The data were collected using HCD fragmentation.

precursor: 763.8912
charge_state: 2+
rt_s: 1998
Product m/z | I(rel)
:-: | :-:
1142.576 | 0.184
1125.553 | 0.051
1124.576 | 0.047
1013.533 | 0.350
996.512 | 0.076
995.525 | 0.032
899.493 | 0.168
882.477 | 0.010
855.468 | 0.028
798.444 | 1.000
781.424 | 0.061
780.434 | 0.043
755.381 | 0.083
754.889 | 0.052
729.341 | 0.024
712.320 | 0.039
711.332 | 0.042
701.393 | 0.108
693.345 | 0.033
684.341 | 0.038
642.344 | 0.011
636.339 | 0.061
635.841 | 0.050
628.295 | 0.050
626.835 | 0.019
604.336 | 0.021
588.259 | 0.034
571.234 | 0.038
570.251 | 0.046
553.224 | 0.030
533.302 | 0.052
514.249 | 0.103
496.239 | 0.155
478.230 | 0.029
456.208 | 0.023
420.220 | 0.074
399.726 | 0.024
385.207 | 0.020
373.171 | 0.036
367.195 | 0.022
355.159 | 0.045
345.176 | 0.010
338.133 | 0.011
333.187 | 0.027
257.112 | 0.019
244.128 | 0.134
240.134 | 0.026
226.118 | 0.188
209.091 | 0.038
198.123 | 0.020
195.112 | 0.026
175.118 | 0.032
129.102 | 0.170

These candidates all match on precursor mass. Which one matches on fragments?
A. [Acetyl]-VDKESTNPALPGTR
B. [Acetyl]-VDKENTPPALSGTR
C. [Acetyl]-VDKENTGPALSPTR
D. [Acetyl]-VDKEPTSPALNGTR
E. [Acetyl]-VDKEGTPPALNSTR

B: [Acetyl]-VDKENTPPALSGTR.

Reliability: secure, 99%
Fragment matches: 175.118 -> y1; 333.187 -> y3; 420.220 -> y4; 533.302 -> y5; 604.336 -> y6; 701.393 -> y7; 798.444 -> y8; 399.726 -> y8(2+); 899.493 -> y9; 1013.533 -> y10; 1142.576 -> y11; 635.841 -> y12(2+); 257.112 -> b2; 385.207 -> b3; 514.249 -> b4; 628.295 -> b5; 729.341 -> b6; 780.434 -> y8-H2O; 781.424 -> y8-NH3; 995.525 -> y10-H2O; 996.512 -> y10-NH3; 1124.576 -> y11-H2O; 1125.553 -> y11-NH3; 626.835 -> y12-H2O(2+); 684.341 -> y13-H2O(2+); 367.195 -> b3-H2O; 496.239 -> b4-H2O; 711.332 -> b6-H2O; 712.320 -> b6-NH3; 754.889 -> precursor-H2O(2+); 755.381 -> precursor-NH3(2+); 195.112 -> int. PP; 244.128 -> int. DK; 355.159 -> int. DKE-H2O; 373.171 -> int. DKE; 636.339 -> y12(2+)+i